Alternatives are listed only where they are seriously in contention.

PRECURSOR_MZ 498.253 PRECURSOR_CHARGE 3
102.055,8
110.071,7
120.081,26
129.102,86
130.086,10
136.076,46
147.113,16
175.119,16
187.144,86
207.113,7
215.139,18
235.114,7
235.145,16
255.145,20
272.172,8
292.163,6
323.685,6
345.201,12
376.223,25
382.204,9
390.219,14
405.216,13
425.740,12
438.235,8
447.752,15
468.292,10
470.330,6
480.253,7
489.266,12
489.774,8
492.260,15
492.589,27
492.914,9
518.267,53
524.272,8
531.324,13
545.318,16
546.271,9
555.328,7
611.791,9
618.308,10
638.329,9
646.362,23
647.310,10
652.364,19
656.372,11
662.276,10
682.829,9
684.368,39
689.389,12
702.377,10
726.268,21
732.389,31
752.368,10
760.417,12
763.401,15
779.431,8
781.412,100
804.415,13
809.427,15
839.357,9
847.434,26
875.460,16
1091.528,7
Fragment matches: 102.06 Imm-E, 175.12 y1, 345.20 y6(2+), 438.24 y8(2+), 531.32 y4, 546.27 y10(2+), 611.79 y11(2+), 647.31 y12(2+), 682.83 y13(2+), 689.39 y6, 804.42 y7, 875.46 y8, 1091.53 y10
Interpretation: KAAMSEADSADKLR
P(correct): 90%
Mods: none
Share of listed intensity explained: 12%
Backbone bonds with an ion: 9 of 13
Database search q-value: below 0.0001
From protein: Uncharacterized protein (Celly_2764, F0RB04)

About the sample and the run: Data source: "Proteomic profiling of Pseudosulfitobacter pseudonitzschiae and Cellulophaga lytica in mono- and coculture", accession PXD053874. Organisms in this study: Cellulophaga lytica and Pseudosulfitobacter pseudonitzschiae. Protease for the digest: trypsin. The measurements used Orbitrap Exploris 480 as the mass spectrometer and HCD for fragmentation.